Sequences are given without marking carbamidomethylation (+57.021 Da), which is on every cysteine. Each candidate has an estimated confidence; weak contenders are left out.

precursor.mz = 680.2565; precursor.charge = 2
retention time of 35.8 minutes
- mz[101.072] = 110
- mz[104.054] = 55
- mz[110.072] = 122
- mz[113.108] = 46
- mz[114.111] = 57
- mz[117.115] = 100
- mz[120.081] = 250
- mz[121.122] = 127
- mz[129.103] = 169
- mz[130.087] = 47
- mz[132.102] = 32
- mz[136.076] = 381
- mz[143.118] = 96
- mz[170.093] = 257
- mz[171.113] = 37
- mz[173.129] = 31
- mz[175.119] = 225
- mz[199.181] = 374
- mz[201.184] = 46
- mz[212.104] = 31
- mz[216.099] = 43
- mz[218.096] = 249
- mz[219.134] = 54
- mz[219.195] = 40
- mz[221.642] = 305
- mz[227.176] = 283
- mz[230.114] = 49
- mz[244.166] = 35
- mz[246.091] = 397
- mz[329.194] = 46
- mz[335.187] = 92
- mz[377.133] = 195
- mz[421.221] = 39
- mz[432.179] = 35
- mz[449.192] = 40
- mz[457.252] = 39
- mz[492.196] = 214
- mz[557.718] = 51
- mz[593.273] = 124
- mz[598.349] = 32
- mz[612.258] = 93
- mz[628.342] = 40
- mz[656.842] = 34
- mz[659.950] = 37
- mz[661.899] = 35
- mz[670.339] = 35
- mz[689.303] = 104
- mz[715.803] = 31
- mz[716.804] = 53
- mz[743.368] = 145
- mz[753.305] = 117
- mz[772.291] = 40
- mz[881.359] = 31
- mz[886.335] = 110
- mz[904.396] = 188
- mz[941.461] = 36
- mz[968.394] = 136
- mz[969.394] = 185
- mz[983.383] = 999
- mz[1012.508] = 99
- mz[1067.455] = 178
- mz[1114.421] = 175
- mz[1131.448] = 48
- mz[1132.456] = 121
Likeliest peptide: NMMPNCYNCR (prob. 0.99)
Elemental formula: C52H82N18O17S4 | Monoisotopic mass: 1358.4988 Da | Share of listed intensity explained: 41% | Backbone bonds with an ion: 7 of 9 | Order not fixed by the main ion series: N1-M2, N8-C9
Assignments: 175.119 = y1, 449.192 = y3, 612.258 = y4, 772.291 = y5, 886.335 = y6, 983.383 = y7, 492.196 = y7(2+), 1114.421 = y8, 557.718 = y8(2+), 246.091 = b2, 377.133 = b3, 218.096 = a2, 212.104 = int PN, 104.054 = imm M, 136.076 = imm Y

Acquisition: Derived from Homo sapiens. Sample details: material: kidney tissue; method: LC-MS/MS, Q Exactive HF. The protease used was trypsin. The spectra were recorded with HCD fragmentation.